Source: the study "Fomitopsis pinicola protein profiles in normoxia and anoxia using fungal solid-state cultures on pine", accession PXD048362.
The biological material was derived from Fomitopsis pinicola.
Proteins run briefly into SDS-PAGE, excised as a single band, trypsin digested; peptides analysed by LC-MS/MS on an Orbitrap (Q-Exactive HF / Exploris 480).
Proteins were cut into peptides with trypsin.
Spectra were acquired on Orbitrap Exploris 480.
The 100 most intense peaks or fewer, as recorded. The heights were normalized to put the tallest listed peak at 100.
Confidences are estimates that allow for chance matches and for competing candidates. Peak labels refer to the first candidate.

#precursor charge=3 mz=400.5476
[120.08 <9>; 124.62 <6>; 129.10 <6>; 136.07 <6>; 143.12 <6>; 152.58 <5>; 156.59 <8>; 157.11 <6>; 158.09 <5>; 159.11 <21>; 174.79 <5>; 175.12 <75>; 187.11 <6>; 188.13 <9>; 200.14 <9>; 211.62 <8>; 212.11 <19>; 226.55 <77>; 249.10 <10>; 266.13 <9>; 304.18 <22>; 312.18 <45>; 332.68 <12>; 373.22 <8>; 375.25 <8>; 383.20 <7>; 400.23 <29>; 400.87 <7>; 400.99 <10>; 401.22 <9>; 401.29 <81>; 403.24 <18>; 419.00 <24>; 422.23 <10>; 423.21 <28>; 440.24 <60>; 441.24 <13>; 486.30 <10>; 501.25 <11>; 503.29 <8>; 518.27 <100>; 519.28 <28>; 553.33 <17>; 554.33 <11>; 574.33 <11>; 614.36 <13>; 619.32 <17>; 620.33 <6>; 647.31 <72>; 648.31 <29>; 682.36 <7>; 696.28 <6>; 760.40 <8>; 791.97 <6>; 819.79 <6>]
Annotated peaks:
175.12,y1 +R
312.18,y2 +H
156.59,y2(2+)
440.24,y3 +Q
553.33,y4 +L
682.36,y5 +E
304.18,b2 +RF
403.24,b3 +V
518.27,b4 +D
647.31,b5 +E
760.40,b6 +L
157.11,y1-18
158.09,y1-17
422.23,y3-18
423.21,y3-17
212.11,y3-17(2+)
332.68,y5-18(2+)
501.25,b4-17
375.25,a3
619.32,a5
266.13,QH internal
120.08,immonium F
441.24,y3 M+1
519.28,b4 M+1
554.33,y4 M+1
648.31,b5 M+1
Possible sequences: {"RFVDELQHR": 0.99}
Monoisotopic mass: 1198.6207 Da; Precursor error: +0.2 ppm; Matched intensity: 61%; Bond coverage: 7 of 8; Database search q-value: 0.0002; Order taken from the database: R1-F2